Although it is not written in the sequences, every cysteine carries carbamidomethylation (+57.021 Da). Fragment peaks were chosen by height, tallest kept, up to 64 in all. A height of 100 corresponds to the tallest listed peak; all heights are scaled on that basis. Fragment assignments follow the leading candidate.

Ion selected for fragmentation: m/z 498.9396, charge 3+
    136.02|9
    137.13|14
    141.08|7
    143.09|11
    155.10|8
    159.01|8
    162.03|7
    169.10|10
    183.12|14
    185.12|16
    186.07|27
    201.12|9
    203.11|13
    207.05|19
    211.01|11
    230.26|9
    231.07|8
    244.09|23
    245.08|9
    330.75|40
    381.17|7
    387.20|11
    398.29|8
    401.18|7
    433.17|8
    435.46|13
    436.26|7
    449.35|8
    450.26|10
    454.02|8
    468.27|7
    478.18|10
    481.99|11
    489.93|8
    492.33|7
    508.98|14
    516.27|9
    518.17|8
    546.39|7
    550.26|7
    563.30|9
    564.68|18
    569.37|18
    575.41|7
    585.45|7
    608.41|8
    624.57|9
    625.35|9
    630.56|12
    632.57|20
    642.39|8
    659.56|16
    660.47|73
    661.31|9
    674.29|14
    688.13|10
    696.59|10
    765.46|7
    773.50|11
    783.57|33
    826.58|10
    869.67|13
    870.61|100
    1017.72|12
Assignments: y1 = 185.12, y5++ = 330.75, y6++ = 387.20, y3 or a4 = 450.26, b4 = 478.18, y4-NH3 = 546.39, y4 = 563.30, b5-NH3 = 608.41, y5 = 660.47, y5 iso1 = 661.31, y11++ = 674.29, y6 = 773.50, y7 = 870.61, y8 = 1017.72
Sequence: FSDQFPLPLK(+8.01)ER(+10.01) - 99%
Monoisotopic mass: 1493.7997 Da
Precursor mass error: -1.8 ppm
Share of listed intensity explained: 37%
Bonds covered: 7 of 11
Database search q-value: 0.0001
Protein: Transportin-1 (TNPO1, Q92973)
Position in protein: 880-891
Measured neutral mass: 1493.797 Da

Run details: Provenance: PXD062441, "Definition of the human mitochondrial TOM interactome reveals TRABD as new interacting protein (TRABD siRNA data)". Derived from Homo sapiens. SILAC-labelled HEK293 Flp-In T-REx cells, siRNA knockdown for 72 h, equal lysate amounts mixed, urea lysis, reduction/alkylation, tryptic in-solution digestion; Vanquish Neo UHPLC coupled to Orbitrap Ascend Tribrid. Sample details: strain: HEK293 Flp-In T-REx; material: whole cell lysate; medium: SILAC DMEM high glucose with 10% dialyzed FBS; time: 72 h after siRNA transfection; silac mix: TRABD siRNA versus non-targeting siRNA. Cleavage enzyme: trypsin. The instrument in this experiment was Orbitrap Ascend; ions were fragmented by HCD. Fragments were measured at unit resolution, so match them within 0.5 m/z.